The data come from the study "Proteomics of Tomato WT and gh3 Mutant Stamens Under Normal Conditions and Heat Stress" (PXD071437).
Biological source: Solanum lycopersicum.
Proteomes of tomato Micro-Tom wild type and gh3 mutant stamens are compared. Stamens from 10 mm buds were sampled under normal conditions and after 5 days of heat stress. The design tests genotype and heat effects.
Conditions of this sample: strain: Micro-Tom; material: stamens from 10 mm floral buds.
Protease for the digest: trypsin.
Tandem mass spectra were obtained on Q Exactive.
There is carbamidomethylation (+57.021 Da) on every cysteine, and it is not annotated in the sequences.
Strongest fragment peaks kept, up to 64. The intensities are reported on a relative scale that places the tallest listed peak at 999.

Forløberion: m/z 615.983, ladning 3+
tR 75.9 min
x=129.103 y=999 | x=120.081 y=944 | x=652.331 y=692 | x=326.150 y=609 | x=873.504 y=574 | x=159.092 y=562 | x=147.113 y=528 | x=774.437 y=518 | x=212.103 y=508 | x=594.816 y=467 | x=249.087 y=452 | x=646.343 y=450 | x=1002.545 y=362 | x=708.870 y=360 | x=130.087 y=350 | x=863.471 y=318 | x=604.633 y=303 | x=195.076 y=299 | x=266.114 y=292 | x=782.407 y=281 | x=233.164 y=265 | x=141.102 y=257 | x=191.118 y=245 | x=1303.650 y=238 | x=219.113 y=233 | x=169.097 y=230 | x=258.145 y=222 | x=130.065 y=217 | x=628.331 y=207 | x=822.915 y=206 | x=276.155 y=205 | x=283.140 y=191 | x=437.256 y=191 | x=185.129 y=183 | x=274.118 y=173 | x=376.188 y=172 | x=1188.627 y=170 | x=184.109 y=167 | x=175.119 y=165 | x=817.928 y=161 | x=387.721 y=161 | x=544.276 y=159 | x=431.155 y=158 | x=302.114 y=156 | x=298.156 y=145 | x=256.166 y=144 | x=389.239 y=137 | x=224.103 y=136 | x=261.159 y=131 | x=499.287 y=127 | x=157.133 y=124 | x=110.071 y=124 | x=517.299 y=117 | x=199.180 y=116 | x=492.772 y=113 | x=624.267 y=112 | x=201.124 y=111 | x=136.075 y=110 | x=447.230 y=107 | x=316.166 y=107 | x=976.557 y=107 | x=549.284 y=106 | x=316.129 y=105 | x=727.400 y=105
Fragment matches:
y1	147.113
y2	276.155
y3	389.239
y4	517.299
y5	646.343
y6	774.437
y6++	387.721
y7	873.504
y7++	437.256
y8	1002.545
y9	1188.627
y9++	594.816
y10	1303.650
y10++	652.331
y11++	708.870
y12++	782.407
y13++	817.928
b2	212.103
b3	283.140
y1-H2O	129.103
y1-NH3	130.087
y2-H2O	258.145
y4-H2O	499.287
y5-H2O	628.331
y8-H2O++	492.772
b2-NH3	195.076
b3-NH3	266.114
a2	184.109
int(PA-CO)	141.102
int(PA)	169.097
int(AF-CO)	191.118
int(AF)	219.113
int(FL-CO)	233.164
int(FL)	261.159
int(DW-CO)	274.118
int(DW)	302.114
int(WE)	316.129
int(PAF)	316.166
int(FLD)	376.188
int(DWE)	431.155
int(PAFLD)	544.276
Imm-F	120.081
Imm-W	159.092
First choice: NPAFLDWEVKEQLEK (confident)
Molecular formula: C85H128N20O26 | Monoisotopic mass: 1844.9309 Da | Cleavages seen: 13 of 14 | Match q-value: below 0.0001 | Protein's organism: Solanum lycopersicum | Observed mass: 1844.927 Da | Order not fixed by the main ion series: N1-P2